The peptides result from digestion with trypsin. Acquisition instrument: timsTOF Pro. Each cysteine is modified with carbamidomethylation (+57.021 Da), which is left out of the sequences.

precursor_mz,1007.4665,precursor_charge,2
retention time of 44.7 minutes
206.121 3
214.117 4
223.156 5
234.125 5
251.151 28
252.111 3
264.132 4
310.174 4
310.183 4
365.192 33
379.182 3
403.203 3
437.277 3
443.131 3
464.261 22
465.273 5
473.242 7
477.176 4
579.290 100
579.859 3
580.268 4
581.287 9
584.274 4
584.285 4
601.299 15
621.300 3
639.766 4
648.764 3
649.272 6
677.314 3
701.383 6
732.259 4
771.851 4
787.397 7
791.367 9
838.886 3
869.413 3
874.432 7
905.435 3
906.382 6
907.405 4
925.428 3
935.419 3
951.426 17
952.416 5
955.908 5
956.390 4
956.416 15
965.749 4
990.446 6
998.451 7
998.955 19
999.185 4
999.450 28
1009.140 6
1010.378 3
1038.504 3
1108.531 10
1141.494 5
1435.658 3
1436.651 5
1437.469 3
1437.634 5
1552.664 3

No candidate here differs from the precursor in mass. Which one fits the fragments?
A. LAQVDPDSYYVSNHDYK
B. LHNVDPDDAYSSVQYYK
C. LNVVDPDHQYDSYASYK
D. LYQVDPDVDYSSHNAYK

B: LHNVDPDDAYSSVQYYK.

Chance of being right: 0.99
Annotation: int. NV = 214.117 | a(2) = 223.156 | b(2) = 251.151 | int. HN = 252.111 | y(2) = 310.174 | b(3) = 365.192 | b(4) = 464.261 | y(3) = 473.242 | b(5) = 579.290 | y(4)-NH3 = 584.274 | y(4) = 601.299 | b(12)-NH3++ = 649.272 | y(6) = 787.397 | b(7) = 791.367 | y(7) = 874.432 | p-H2O++ = 998.451 | p-NH3++ = 998.955 | p-NH3++ M+1 = 999.450 | y(9) = 1108.531